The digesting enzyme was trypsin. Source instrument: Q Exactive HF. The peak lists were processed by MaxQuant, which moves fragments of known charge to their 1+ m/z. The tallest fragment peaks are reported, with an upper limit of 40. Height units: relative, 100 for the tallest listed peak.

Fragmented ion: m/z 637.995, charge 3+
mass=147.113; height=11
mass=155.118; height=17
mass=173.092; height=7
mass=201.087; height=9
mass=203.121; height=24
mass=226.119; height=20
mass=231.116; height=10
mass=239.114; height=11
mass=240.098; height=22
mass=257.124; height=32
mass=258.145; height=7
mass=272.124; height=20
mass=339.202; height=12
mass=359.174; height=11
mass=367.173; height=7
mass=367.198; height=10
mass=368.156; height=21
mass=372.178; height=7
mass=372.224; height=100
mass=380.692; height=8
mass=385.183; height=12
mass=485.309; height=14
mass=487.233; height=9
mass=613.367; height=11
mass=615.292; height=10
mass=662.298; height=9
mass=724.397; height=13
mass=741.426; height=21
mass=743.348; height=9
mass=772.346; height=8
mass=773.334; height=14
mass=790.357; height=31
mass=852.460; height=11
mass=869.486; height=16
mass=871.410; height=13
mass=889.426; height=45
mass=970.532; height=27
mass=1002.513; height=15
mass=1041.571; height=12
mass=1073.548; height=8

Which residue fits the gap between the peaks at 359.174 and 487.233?
Observed difference: 128.059. Matching residue: glutamine (Q). Residue mass: 128.059.

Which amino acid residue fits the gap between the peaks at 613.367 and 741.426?
Observed difference: 128.059. Matching residue: glutamine (Q). Residue mass: 128.059.

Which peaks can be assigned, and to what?
147.113 [y1], 372.224 [y3], 485.309 [y4], 613.367 [y5], 741.426 [y6], 869.486 [y7], 970.532 [y8], 1041.571 [y9], 231.116 [b2], 359.174 [b3], 487.233 [b4], 615.292 [b5], 743.348 [b6], 871.410 [b7], 258.145 [y2-NH3], 724.397 [y6-NH3], 852.460 [y7-NH3], 203.121 [a2], 173.092 [internal AT], 226.119 [internal PQ], 257.124 [internal QQ], 339.202 [internal QLP], 385.183 [internal QQQ]

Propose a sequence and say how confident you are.
VMQQQQQATQQQLPQK
Conf.: confident
Other contenders: none in contention

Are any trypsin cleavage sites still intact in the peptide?
The peptide contains none.

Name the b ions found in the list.
b2, b3, b4, b5, b6 and b7.

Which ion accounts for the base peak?
Assignment for m/z 372.224: y3, i.e. the last 3 residues (PQK), charge 1+.

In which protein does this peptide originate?
Splicing factor 3A subunit 1 (Sf3a1, Q8K4Z5), residues 116 to 131; number of other genes with the same peptide: 1.